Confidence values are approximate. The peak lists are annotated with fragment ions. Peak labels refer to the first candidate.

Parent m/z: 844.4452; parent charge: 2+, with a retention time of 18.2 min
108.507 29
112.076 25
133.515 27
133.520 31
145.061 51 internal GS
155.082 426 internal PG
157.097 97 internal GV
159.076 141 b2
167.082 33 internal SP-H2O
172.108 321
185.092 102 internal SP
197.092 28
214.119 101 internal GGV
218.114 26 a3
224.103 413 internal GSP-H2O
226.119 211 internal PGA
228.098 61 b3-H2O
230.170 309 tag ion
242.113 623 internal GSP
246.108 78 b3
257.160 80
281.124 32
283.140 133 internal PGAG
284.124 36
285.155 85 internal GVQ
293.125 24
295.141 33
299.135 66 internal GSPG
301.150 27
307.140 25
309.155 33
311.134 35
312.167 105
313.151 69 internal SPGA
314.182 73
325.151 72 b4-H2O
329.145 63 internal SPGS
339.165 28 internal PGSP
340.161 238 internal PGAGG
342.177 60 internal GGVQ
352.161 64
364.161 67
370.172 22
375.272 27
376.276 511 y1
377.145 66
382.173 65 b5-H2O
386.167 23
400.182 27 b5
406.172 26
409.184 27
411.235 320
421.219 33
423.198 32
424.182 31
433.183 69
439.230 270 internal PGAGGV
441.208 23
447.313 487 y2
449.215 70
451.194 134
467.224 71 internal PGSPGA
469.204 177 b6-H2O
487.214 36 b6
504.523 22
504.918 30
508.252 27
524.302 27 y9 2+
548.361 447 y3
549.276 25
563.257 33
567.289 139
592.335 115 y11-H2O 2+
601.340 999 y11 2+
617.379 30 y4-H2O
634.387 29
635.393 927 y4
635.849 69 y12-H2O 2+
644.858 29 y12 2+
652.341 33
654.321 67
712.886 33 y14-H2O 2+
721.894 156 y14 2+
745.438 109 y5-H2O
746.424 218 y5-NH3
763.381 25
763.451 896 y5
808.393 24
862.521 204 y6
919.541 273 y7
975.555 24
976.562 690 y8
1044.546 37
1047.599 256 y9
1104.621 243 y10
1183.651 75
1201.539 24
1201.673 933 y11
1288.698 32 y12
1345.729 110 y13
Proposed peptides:
1. TGSPGSPGAGGVQSTAK[+229.1629] - 99%
Modifications: a TMT 6/10/11-plex tag on K17 | Calculated mass: 1686.8740 Da | Explained intensity: 82% | Cleavages seen: 15 of 16 | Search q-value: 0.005 | Order not fixed by the main ion series: T1-G2

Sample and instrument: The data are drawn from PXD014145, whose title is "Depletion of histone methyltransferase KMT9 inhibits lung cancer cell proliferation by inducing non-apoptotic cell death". Sample: Homo sapiens. The study asks what the histone methyltransferase KMT9 does in lung cancer cells. A549 lung adenocarcinoma cells were transfected with control siRNA or siRNA against KMT9alpha (4 replicates each), and proteomes were compared by TMT multiplexing alongside RNA-Seq and functional assays. The sample: strain: A549; material: cells; time: 3 days after transfection; medium: DMEM with 10% fetal calf serum; mixed conditions: siControl and siKMT9alpha knock-down, 4 replicates each. Digestion protease: trypsin. Spectra from Q Exactive, fragmentation method HCD.